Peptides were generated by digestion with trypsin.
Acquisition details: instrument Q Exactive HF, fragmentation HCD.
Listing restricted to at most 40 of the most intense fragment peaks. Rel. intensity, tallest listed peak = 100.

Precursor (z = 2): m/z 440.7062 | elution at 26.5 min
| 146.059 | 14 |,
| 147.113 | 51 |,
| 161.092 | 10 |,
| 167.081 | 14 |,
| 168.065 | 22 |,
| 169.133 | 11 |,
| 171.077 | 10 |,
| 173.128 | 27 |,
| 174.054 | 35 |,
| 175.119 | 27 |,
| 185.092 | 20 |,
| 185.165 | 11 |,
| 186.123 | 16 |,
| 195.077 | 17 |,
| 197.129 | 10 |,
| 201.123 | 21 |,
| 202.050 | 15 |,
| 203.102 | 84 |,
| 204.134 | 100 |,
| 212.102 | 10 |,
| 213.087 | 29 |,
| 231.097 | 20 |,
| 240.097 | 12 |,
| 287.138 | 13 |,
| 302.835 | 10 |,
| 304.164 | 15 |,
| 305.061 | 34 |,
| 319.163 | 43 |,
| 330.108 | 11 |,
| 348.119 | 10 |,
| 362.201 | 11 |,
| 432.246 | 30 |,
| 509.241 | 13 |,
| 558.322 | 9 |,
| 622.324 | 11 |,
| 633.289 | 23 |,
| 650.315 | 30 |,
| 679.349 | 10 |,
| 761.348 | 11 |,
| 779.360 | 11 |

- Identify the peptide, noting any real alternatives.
  TEW[Dioxidation]LDGK, probability 90%

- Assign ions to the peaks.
  147.113 y1
204.134 y2
319.163 y3
432.246 y4
650.315 y5
779.360 y6
231.097 b2
186.123 y2-H2O
633.289 y5-NH3
761.348 y6-H2O
213.087 b2-H2O
203.102 a2
330.108 int EW[Dioxidation]-H2O
348.119 int EW[Dioxidation]

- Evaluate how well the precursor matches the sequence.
  The error is +0.5 ppm relative to the theoretical m/z of 440.7060.